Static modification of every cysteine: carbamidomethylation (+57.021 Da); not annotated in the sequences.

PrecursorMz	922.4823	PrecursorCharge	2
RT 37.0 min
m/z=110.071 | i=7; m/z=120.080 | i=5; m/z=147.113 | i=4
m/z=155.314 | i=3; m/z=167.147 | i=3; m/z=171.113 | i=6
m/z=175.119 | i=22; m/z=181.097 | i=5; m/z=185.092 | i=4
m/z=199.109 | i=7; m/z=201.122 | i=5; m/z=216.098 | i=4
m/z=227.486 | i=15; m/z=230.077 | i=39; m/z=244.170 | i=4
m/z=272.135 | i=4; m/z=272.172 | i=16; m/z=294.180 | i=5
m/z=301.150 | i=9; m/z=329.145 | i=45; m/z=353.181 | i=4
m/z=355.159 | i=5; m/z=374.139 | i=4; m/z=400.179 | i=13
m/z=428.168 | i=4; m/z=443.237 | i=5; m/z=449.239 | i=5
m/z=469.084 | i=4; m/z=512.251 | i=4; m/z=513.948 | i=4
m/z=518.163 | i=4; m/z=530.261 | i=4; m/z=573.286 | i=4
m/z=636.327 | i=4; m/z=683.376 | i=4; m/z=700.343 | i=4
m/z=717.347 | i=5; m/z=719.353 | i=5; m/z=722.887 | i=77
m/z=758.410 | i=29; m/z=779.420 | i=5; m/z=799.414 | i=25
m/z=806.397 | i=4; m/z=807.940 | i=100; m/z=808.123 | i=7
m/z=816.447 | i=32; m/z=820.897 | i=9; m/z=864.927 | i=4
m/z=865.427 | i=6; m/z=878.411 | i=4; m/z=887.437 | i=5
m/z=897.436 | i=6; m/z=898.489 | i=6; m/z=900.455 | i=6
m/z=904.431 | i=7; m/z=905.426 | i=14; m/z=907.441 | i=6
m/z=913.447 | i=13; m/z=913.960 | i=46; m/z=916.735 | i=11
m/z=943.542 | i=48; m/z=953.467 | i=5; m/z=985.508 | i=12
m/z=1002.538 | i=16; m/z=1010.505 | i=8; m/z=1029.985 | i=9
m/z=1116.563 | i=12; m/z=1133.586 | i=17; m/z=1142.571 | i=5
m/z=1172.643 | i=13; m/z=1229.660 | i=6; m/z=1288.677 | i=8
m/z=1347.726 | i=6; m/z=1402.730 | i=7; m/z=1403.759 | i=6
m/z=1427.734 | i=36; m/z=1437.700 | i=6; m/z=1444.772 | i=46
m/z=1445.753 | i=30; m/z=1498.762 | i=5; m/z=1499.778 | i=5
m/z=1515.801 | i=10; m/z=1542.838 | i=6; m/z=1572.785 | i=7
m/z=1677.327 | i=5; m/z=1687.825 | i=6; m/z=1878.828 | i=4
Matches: {"NDVAPTLMSVPQYRPR": "99%"}
Chemical formula: C80H130N24O24S; Theoretical neutral mass: 1842.9411 Da; Neutral mass: 1842.950 Da; Residues the ladder does not order: N1-D2, T6-L7, S9-V10, P11-R14
What each peak is: 171.113: int VA, 175.119: y1, 181.097: int PT-H2O, 199.109: int PT, 230.077: b2, 272.172: y2, 301.150: a3, 329.145: b3, 400.179: b4, 530.261: int PTLMS, 722.887: y12²⁺, 758.410: y13²⁺, 799.414: y6-NH3, 807.940: y14²⁺, 816.447: y6, 898.489: y7-NH3, 913.960: p-NH3²⁺, 985.508: y8-NH3, 1002.538: y8, 1010.505: b10-H2O, 1116.563: y9-NH3, 1133.586: y9, 1229.660: y10-NH3, 1347.726: y11, 1427.734: y12-NH3, 1444.772: y12, 1498.762: y13-NH3, 1499.778: y13-NH3 isotope, 1515.801: y13, 1572.785: b14

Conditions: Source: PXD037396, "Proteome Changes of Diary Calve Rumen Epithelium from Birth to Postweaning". Organism: Bos taurus. Sample details: strain: Holstein; material: rumen epithelium. The digestion used trypsin. These are HCD spectra acquired on Q Exactive HF.